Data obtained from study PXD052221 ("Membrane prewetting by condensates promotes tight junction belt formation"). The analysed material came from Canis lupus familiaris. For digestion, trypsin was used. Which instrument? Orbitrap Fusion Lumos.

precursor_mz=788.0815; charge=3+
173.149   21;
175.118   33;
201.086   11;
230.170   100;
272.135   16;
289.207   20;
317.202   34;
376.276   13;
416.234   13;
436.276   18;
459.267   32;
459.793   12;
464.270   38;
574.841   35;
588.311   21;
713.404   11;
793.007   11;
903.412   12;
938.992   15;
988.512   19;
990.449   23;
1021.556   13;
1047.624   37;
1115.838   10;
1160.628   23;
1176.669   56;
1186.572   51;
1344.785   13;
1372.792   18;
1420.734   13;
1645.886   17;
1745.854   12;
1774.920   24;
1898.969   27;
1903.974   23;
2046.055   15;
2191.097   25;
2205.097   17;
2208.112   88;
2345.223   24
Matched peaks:
y1 +R 175.118
y4 +AVN 459.267
y5 +E 588.311
y8 +DAE 903.412
y9 +S 990.449
y11 +PV 1186.572
y15 1898.969
y16 +F 2046.055
b1 +[TMT6plex]-S 317.202
b2 +F 464.270
b4^2 +PK[TMT6plex] 459.793
b5 +E 1047.624
b6 +E 1176.669
b8 +PV 1372.792
b11 +SDA 1645.886
b12 +E 1774.920
b13 +E 1903.974
y2-NH3 272.135
a1 289.207
a2 436.276
a8 1344.785
int(AE) 201.086
int(PK[TMT6plex]EE) 713.404
intact tag 230.170
Plausible peptides:
1. [TMT6plex]-SFPK[TMT6plex]EEPVSDAEEAVNR (confidence 99%)
Modifications: a TMT 6/10/11-plex tag on the N-terminus and a TMT 6/10/11-plex tag on K4
Elemental formula: C97[13C]8H166N24[15N]2O35
Precursor error: +0.4 ppm
Cleavages seen: 11 of 16
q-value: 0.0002
Species: Canis lupus
Precursor neutral mass: 2361.223 Da